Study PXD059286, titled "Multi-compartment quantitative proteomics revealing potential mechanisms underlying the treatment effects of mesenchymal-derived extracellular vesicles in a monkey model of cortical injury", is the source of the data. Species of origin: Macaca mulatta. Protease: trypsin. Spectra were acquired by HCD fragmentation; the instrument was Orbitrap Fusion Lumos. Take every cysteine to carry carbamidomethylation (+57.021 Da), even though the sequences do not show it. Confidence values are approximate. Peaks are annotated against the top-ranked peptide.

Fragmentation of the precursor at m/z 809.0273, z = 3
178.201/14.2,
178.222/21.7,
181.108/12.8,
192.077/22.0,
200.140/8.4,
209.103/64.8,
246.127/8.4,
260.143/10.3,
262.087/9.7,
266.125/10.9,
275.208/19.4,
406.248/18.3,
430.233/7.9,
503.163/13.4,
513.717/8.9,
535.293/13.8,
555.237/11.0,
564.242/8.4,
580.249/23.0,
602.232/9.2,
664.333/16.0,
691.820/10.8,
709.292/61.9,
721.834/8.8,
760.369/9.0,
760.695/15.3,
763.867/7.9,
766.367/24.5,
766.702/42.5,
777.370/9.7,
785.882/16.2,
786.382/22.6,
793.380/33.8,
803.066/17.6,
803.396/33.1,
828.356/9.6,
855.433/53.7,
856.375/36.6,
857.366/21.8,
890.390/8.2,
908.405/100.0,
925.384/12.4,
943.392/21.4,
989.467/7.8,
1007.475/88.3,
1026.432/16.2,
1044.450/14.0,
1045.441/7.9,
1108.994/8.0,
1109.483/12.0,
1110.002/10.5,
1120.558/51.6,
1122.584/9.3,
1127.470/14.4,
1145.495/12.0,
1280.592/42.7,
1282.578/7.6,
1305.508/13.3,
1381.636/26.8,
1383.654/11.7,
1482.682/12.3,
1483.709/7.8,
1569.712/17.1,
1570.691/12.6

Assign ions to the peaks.
m/z 275.208: y2 +KK
m/z 406.248: y3 +M
m/z 535.293: y4 +E
m/z 664.333: y5 +E
m/z 793.380: y6 +E
m/z 908.405: y7 +D
m/z 1007.475: y8 +V
m/z 1120.558: y9 +L
m/z 1280.592: y10 +C
m/z 1381.636: y11 +T
m/z 1482.682: y12 +T
m/z 1569.712: y13 +S
m/z 1108.994: y19(2+)
m/z 209.103: b2 +AH
m/z 266.125: b3 +G
m/z 580.249: b6 +EGQ
m/z 709.292: b7 +E
m/z 943.392: b9 +FS
m/z 1044.450: b10 +T
m/z 1145.495: b11 +T
m/z 1305.508: b12 +C
m/z 890.390: y7-18
m/z 989.467: y8-18
m/z 925.384: b9-18
m/z 1026.432: b10-18
m/z 513.717: b10-18(2+)
m/z 1127.470: b11-18
m/z 564.242: b11-18(2+)
m/z 181.108: a2
m/z 260.143: int MK
m/z 262.087: int TC
m/z 503.163: int DEEE

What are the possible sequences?
AHGEGQEFSTTCLVDEEEMKK (very high)

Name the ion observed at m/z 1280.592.
Peak m/z 1280.592 -> y10: the last 10 residues (CLVDEEEMKK), charge 1+.

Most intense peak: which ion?
mz=908.405; ion=y7; description=the last 7 residues (DEEEMKK), charge 1+